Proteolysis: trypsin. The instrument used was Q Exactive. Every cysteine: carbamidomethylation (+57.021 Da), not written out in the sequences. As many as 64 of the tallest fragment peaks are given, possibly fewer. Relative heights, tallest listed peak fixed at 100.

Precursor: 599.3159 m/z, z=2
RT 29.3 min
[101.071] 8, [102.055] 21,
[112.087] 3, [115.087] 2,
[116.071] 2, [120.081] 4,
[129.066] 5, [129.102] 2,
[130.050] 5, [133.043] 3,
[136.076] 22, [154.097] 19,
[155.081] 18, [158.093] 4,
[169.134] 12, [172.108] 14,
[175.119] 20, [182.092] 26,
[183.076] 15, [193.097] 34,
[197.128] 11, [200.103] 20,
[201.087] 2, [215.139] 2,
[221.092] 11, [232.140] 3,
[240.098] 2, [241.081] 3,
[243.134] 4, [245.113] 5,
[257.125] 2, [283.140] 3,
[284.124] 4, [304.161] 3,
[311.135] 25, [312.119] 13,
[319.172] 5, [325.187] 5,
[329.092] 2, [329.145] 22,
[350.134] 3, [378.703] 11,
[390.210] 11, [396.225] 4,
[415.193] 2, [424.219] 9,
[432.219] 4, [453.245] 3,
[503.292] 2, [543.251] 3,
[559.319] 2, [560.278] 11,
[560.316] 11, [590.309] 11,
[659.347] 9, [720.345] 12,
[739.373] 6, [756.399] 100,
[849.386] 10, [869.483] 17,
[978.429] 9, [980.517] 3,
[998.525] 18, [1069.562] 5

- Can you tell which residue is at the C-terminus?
  Arginine [R].

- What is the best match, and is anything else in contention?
  QAELPVQQER
P(correct): 0.99

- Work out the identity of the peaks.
  756.399: y6
182.092: b2-H2O
311.135: b3-H2O
329.145: b3
102.055: immonium E
175.119: y1
200.103: b2
998.525: y8
869.483: y7
183.076: b2-NH3
172.108: a2
312.119: b3-NH3
169.134: PV-CO internal
560.278: y4
590.309: prec-H2O^2+
197.128: PV internal
378.703: y6^2+
424.219: b4-H2O
659.347: y5
101.071: a1
739.373: y6-NH3
325.187: PVQ internal
1069.562: y9
432.219: y3
158.093: y1-NH3
243.134: EL internal
543.251: y4-NH3
980.517: y8-H2O
304.161: y2
112.087: immonium R-NH3
453.245: PVQQ internal
215.139: EL-CO internal
257.125: QQ internal
201.087: AE internal
415.193: y3-NH3